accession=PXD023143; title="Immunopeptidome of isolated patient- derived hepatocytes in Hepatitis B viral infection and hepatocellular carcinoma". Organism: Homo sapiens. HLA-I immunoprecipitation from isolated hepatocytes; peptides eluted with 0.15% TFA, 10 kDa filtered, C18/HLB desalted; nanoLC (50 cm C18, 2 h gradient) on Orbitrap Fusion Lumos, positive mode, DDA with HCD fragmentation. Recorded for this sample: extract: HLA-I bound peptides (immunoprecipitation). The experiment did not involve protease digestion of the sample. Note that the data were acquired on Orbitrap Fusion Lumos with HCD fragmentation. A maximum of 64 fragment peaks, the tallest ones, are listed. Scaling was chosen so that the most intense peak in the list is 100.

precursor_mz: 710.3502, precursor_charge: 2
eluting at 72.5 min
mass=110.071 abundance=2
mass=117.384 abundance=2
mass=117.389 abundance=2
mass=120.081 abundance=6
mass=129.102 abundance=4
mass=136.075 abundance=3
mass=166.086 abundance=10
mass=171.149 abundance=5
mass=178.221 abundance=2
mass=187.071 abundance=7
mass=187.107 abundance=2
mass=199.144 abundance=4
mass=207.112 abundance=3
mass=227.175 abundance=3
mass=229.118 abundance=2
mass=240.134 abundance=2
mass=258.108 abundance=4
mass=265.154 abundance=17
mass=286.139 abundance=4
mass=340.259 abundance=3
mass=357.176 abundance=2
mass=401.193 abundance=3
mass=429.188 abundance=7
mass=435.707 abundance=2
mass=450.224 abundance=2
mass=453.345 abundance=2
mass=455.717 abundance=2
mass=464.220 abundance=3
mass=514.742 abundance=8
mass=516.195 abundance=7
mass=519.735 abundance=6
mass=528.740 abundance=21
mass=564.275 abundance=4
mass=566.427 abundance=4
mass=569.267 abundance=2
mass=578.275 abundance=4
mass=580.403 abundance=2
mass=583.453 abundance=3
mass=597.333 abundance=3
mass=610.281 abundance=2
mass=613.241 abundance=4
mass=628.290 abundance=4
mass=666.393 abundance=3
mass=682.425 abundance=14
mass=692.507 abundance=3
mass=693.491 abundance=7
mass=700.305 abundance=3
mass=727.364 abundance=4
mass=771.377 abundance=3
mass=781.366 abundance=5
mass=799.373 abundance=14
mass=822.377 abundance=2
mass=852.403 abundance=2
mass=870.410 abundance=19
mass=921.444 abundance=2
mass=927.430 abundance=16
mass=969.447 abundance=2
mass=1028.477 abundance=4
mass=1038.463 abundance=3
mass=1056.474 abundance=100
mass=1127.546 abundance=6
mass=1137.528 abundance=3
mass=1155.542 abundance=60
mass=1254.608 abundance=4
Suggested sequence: SFGHPSSVAGEVVF
ID confidence: 0.99
Modified residues: none
Elemental formula: C65H94N16O20
Precursor error: +2.0 ppm
Protein match: Carbamoyl-phosphate synthase [ammonia], mitochondrial (CPS1, P31327)
Precursor neutral mass: 1418.686 Da
Assigned peaks:
| m/z | ion |
|---|---|
| 110.071 | immonium H |
| 120.081 | immonium F |
| 166.086 | y1 |
| 171.149 | int. VV-CO |
| 187.071 | int. GE |
| 187.107 | int. SV |
| 199.144 | int. VV |
| 207.112 | a2 |
| 229.118 | int. EV |
| 258.108 | int. AGE |
| 265.154 | y2 |
| 286.139 | int. GEV |
| 357.176 | int. VAGE |
| 401.193 | a4 |
| 429.188 | b4 |
| 435.707 | b9^2 |
| 464.220 | b10^2 |
| 519.735 | b11-H2O^2 |
| 528.740 | b11^2 |
| 569.267 | b12-H2O^2 |
| 578.275 | b12^2 |
| 700.305 | b7 |
| 771.377 | a8 |
| 781.366 | b8-H2O |
| 799.373 | b8 |
| 852.403 | b9-H2O |
| 870.410 | b9 |
| 927.430 | b10 |
| 1028.477 | a11 |
| 1038.463 | b11-H2O |
| 1056.474 | b11 |
| 1127.546 | a12 |
| 1137.528 | b12-H2O |
| 1155.542 | b12 |
| 1254.608 | b13 |